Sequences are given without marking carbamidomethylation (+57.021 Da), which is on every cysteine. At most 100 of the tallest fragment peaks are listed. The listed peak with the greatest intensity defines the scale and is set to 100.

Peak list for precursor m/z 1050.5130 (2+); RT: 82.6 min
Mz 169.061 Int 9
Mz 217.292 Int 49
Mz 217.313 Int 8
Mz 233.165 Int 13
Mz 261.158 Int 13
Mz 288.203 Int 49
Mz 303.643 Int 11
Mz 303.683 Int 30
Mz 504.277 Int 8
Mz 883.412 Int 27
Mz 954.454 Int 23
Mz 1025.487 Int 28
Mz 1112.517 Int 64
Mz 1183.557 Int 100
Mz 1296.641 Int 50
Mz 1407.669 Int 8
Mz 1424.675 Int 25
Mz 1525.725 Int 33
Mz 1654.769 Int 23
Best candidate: FLGQETQIASAASYETDLR
Match probability: 99%
Competing matches: none close
Explained intensity: 77% | Bonds covered: 11 of 18 | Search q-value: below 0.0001 | Source protein: Glycine--tRNA ligase beta subunit (glyS, Q8CWY5) | Taxon: Streptococcus mutans | Precursor neutral mass: 2099.011 Da
Fragment ions: 288.203 [y2+], 504.277 [y4+], 883.412 [y7+], 954.454 [y8+], 1025.487 [y9+], 1112.517 [y10+], 1183.557 [y11+], 1296.641 [y12+], 1525.725 [y14+], 1654.769 [y15+], 261.158 [b2+], 1407.669 [y13-NH3+], 233.165 [a2+]

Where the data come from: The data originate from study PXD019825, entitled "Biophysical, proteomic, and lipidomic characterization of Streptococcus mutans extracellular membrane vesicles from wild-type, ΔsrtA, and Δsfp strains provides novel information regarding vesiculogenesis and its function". Organism of origin: Streptococcus mutans serotype C. Conditions of this sample: material: cytoplasmic membrane; medium: Terleckyj defined medium; genotype: wild type. The digestion used trypsin. Which instrument? Q Exactive HF.